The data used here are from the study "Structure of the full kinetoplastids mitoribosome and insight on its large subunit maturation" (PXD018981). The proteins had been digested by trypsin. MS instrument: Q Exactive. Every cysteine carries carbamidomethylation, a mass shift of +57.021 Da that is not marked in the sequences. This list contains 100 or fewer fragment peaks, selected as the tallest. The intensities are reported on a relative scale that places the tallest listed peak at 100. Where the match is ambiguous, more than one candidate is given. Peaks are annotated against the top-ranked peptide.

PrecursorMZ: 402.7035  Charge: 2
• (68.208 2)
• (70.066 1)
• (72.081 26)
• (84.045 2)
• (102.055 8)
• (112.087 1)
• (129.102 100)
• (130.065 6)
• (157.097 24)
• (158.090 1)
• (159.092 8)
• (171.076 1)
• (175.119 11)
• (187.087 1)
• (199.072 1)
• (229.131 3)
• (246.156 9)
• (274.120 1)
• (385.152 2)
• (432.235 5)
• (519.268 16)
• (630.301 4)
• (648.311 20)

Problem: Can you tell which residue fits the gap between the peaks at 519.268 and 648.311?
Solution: The spacing of 129.043 matches glutamate (E), whose residue mass is 129.043.

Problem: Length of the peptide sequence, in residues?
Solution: Peptide length = 7 residues.

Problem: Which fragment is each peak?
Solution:
- y1, 175.119
- y2, 246.156
- y3, 432.235
- y4, 519.268
- y5, 648.311
- b2, 157.097
- y1-NH3, 158.090
- y2-NH3, 229.131
- a2, 129.102
- int. SW, 274.120
- immonium V, 72.081
- immonium E-H2O, 84.045
- immonium E, 102.055
- immonium R-NH3, 112.087
- immonium W, 159.092

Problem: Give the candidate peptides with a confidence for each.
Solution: GVESWAR (confidence 99%)

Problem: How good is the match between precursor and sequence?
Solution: Theoretical m/z 402.7036; mass error -0.2 ppm.

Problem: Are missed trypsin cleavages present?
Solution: Zero.

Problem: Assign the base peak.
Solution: m/z 129.102 is labelled a2, which refers to the first 2 residues (GV), charge 1+, minus CO.

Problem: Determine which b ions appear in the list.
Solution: b2.